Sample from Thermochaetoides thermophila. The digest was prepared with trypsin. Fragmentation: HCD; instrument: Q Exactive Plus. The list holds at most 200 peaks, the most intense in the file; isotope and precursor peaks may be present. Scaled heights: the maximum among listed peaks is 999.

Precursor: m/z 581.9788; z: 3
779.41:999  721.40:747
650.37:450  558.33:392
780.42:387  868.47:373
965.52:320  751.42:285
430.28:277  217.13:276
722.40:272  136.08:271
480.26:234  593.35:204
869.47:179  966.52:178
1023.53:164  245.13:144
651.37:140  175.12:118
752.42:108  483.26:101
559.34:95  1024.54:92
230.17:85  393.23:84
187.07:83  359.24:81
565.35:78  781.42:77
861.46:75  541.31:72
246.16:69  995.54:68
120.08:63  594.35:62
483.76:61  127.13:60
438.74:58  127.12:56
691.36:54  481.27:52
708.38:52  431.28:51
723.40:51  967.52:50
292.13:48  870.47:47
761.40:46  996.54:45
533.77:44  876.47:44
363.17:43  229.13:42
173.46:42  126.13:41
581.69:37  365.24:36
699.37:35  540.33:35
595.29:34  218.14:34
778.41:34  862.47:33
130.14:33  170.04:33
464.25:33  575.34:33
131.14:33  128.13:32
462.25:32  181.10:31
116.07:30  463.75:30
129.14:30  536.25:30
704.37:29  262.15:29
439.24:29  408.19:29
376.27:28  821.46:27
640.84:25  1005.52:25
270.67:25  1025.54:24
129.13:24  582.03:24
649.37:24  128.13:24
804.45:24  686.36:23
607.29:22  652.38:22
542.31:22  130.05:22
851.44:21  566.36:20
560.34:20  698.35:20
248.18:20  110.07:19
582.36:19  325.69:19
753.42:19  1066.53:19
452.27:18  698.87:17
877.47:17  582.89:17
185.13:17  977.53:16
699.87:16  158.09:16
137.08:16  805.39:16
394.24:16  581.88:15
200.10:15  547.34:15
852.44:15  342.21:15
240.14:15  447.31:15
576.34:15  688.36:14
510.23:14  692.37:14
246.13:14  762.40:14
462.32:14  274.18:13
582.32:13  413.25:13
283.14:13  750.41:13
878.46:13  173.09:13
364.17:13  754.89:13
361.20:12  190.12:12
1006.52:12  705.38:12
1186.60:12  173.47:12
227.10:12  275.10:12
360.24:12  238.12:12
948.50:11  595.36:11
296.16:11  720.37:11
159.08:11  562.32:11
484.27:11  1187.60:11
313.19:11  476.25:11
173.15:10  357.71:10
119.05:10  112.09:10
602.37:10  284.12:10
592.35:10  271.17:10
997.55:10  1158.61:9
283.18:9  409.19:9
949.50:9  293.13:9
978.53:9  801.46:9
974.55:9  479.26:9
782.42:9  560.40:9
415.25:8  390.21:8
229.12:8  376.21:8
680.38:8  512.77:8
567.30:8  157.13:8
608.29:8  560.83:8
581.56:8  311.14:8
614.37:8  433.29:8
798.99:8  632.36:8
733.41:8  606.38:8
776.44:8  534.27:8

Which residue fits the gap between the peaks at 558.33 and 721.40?
Gap 163.07: tyrosine (Y), residue mass 163.06.

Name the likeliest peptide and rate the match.
1. (+229.16)-YSIGEPFYQAIAR (firm, 99%)

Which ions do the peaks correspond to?
175.12 -> y1 +R, 246.16 -> y2 +A, 359.24 -> y3 +I, 430.28 -> y4 +A, 558.33 -> y5 +Q, 721.40 -> y6 +Y, 361.20 -> y6^2+, 868.47 -> y7 +F, 965.52 -> y8 +P, 483.26 -> y8^2+, 393.23 -> b1 +(+229.16)-Y, 480.26 -> b2 +S, 593.35 -> b3 +I, 650.37 -> b4 +G, 779.41 -> b5 +E, 876.47 -> b6 +P, 1023.53 -> b7 +F, 1186.60 -> b8 +Y, 158.09 -> y1-NH3, 229.13 -> y2-NH3, 342.21 -> y3-NH3, 413.25 -> y4-NH3, 541.31 -> y5-NH3, 704.37 -> y6-NH3, 851.44 -> y7-NH3, 948.50 -> y8-NH3, 462.25 -> b2-H2O, 575.34 -> b3-H2O, 632.36 -> b4-H2O, 761.40 -> b5-H2O, 1005.52 -> b7-H2O, 365.24 -> a1, 452.27 -> a2, 565.35 -> a3, 751.42 -> a5, 995.54 -> a7, 157.13 -> int. AI-CO, 159.08 -> int. GE-CO, 185.13 -> int. AI, 187.07 -> int. GE, 200.10 -> int. QA, 217.13 -> int. PF-CO, 227.10 -> int. EP, 245.13 -> int. PF, 283.14 -> int. FY-CO, 284.12 -> int. GEP, 292.13 -> int. YQ, 311.14 -> int. FY, 313.19 -> int. QAI, 363.17 -> int. YQA, 408.19 -> int. PFY, 476.25 -> int. YQAI, 510.23 -> int. FYQA, 536.25 -> int. PFYQ, 607.29 -> int. PFYQA, 720.37 -> int. PFYQAI, 112.09 -> Imm-R-NH3, 120.08 -> Imm-F, 136.08 -> Imm-Y, 230.17 -> cleaved tag, 126.13 -> reporter, 127.12 -> reporter, 127.13 -> reporter, 128.13 -> reporter, 128.13 -> reporter, 129.13 -> reporter, 129.14 -> reporter, 130.14 -> reporter, 131.14 -> reporter, 137.08 -> Imm-Y 13C, 218.14 -> int. PF-CO 13C, 246.13 -> int. PF 13C, 293.13 -> int. YQ 13C, 360.24 -> y3 13C, 364.17 -> int. YQA 13C, 394.24 -> b1 13C, 409.19 -> int. PFY 13C, 431.28 -> y4 13C, 481.27 -> b2 13C, 483.76 -> y8^2+ 13C, 484.27 -> y8^2+ 13C2, 542.31 -> y5-NH3 13C, 559.34 -> y5 13C, 560.34 -> y5 13C2, 566.36 -> a3 13C, 576.34 -> b3-H2O 13C, 594.35 -> b3 13C, 595.36 -> b3 13C2, 608.29 -> int. PFYQA 13C, 651.37 -> b4 13C, 652.38 -> b4 13C2, 705.38 -> y6-NH3 13C, 722.40 -> y6 13C, 723.40 -> y6 13C2, 752.42 -> a5 13C, 753.42 -> a5 13C2, 762.40 -> b5-H2O 13C, 780.42 -> b5 13C, 781.42 -> b5 13C2, 782.42 -> b5 13C3, 852.44 -> y7-NH3 13C, 869.47 -> y7 13C, 870.47 -> y7 13C2, 877.47 -> b6 13C, 949.50 -> y8-NH3 13C, 966.52 -> y8 13C, 967.52 -> y8 13C2, 996.54 -> a7 13C, 1006.52 -> b7-H2O 13C, 1024.54 -> b7 13C, 1025.54 -> b7 13C2, 1187.60 -> b8 13C

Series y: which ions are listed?
y1, y2, y3, y4, y5, y6, y7 and y8.

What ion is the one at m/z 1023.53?
The peak at m/z 1023.53 belongs to b7, i.e. the first 7 residues (YSIGEPF), charge 1+.

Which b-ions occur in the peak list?
b1, b2, b3, b4, b5, b6, b7 and b8.

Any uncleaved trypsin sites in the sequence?
No.